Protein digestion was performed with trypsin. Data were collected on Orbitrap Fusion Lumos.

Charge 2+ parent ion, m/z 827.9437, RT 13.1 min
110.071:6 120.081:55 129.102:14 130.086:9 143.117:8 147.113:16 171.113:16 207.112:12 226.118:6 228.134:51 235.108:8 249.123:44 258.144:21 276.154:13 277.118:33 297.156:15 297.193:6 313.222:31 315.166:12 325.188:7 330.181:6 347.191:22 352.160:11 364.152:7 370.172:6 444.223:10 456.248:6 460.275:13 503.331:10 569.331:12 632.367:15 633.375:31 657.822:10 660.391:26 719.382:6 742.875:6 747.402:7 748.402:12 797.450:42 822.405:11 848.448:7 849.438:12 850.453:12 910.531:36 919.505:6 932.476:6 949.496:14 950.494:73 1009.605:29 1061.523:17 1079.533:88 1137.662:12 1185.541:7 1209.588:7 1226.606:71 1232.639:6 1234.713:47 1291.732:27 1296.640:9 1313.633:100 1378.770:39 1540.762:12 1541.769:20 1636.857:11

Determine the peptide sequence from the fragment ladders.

For precursor m/z 827.9437 and charge 2+: neutral mass 1653.873 Da.

With water plus a proton (19.018) as the starting point, the y ladder from the C-terminus reads:
y1 147.113: +128.095 = K
y2 276.154: +129.041 = E
y3 347.191: +71.037 = A
y4 460.275: +113.084 = L/I
y6 660.391: +200.116 = tentatively L/I + S, or T + V, order unknown
y7 797.450: +137.059 = H
y8 910.531: +113.081 = L/I
y9 1009.605: +99.074 = V
y? 1137.662: +128.057 = tentatively Q, or A + G, order unknown
y? 1234.713: +97.051 = P
y? 1291.732: +57.019 = G
y? 1378.770: +87.038 = S
What remains between the final y ion and the whole peptide (MH+)? 276.11 = tentatively E + F, order unknown

b series (read from the N-terminus; start 1.007, a proton):
b2 277.118: +276.111 = tentatively E + F, order unknown
b3 364.152: +87.034 = S

Result: (276.111 Da)SGP(128.057 Da)VLH(200.116 Da)LAEK, incomplete where a mass is shown. L stands for leucine or isoleucine, which have the same mass.

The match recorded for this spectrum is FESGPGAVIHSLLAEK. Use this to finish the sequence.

Gap 276.111 -> FE (276.111)
Gap 128.057 -> GA (128.059)
Gap 200.116 -> SL (200.116)
Its calculated mass is 1653.873 Da, and the precursor gives 1653.873.

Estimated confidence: 0.99
Peaks accounted for: imm(H) = 110.071, imm(F) = 120.081, y1-H2O = 129.102, y1-NH3 = 130.086, y1 = 147.113, internal PGA = 226.118, internal GAV = 228.134, a2 = 249.123, y2-H2O = 258.144, y2 = 276.154, b2 = 277.118, internal PGAV = 325.188, y3 = 347.191, b3 = 364.152, y4 = 460.275, y11 2+ = 569.331, y6 = 660.391, y7 = 797.450, y8 = 910.531, y9 = 1009.605, y11 = 1137.662, y12 = 1234.713, y13 = 1291.732, y14 = 1378.770